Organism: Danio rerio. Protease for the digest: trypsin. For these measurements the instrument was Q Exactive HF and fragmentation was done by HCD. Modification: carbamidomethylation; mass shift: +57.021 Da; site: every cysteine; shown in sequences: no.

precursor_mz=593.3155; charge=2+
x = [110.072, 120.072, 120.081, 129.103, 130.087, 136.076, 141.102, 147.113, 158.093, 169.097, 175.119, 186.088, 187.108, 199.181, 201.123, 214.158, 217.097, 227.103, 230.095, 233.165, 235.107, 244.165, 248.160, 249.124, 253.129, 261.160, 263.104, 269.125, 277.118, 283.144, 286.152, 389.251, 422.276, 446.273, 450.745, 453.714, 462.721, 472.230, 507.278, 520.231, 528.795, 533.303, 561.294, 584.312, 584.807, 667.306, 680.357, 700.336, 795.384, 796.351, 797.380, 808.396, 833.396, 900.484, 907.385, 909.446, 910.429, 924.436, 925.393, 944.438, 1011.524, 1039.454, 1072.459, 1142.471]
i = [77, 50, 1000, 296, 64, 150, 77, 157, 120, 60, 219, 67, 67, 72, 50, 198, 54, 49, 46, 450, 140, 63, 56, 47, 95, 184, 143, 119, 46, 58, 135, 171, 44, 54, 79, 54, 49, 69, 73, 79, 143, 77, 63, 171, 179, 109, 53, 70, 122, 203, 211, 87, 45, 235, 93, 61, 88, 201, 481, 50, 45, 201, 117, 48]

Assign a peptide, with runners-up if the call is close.
#1 ERPEIGDTIR (prob. 0.98)

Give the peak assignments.
900.484 [y8], 175.119 [y1], 797.380 [b7], 584.807 [parent-NH3 2+], 389.251 [y3], 584.312 [parent-H2O 2+], 528.795 [y9 2+], 286.152 [b2], 158.093 [y1-NH3], 269.125 [b2-NH3], 450.745 [y8 2+], 561.294 [y5], 1011.524 [b9]
Probably co-isolated: LFEECSTATK, charge 2, m/z 593.28; its peaks: 147.113 [y1], 248.160 [y2], 261.160 [b2], 507.278 [y5], 667.306 [y6], 796.351 [y7], 925.393 [y8], 1072.459 [y9]